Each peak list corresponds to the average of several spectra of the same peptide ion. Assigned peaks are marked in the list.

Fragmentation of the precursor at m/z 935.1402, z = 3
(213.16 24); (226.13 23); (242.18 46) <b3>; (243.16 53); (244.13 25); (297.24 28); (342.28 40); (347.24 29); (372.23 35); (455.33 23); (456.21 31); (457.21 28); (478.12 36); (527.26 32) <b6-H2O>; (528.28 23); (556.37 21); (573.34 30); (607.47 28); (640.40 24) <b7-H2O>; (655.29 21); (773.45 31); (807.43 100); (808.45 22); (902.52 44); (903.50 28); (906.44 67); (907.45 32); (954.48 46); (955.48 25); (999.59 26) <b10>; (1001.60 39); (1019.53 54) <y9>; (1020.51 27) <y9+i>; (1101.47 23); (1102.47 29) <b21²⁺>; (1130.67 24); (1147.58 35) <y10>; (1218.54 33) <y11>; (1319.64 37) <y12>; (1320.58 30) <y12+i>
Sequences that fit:
1) LGAMATINQVIDQETAQL[Label:13C(6)]VAEEMGHK, 0.60

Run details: Material from Escherichia coli was analysed. Fragmentation mode: HCD. MS2 resolution: low (0.5 m/z tolerance).